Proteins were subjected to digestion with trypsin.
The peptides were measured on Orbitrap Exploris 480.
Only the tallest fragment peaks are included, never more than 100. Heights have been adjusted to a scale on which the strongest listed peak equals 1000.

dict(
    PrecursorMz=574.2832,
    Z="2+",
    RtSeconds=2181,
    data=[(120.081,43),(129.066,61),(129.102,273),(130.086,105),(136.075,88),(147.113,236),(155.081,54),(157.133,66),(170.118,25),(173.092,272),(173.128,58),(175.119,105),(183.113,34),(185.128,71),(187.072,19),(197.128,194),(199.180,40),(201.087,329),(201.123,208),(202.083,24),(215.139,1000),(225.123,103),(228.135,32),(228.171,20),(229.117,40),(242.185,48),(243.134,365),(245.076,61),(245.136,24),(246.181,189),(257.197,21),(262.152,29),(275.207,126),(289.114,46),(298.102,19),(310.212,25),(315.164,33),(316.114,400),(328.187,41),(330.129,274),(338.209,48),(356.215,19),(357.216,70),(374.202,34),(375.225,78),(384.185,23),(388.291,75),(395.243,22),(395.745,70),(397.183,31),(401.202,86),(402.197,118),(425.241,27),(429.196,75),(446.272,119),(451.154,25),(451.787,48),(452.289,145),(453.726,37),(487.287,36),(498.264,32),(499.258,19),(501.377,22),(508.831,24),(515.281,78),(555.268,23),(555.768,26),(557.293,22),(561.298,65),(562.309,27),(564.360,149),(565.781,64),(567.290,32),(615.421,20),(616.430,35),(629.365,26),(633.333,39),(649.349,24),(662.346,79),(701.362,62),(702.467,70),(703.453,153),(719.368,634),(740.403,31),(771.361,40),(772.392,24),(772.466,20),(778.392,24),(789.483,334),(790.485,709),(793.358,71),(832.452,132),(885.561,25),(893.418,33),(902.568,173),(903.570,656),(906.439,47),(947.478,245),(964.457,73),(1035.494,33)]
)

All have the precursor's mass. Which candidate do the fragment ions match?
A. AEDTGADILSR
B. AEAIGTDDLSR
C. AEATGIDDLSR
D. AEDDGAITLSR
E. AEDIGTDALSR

E, peptide AEDIGTDALSR.

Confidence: firm
Fragment matches:
- 173.092: a2
- 175.119: y1
- 201.087: b2
- 262.152: y2
- 298.102: b3-H2O
- 316.114: b3
- 401.202: a4
- 429.196: b4
- 446.272: y4
- 561.298: y5
- 662.346: y6
- 701.362: y7-H2O
- 719.368: y7
- 832.452: y8
- 947.478: y9
Apparently also in the isolation window: EIISSNILKK, charge 2, m/z 572.85; its peaks: y1 147.113, b2 243.134, y2 275.207, b3 356.215, y3 388.291, y4 501.377, y5 615.421, y7 789.483, y8 902.568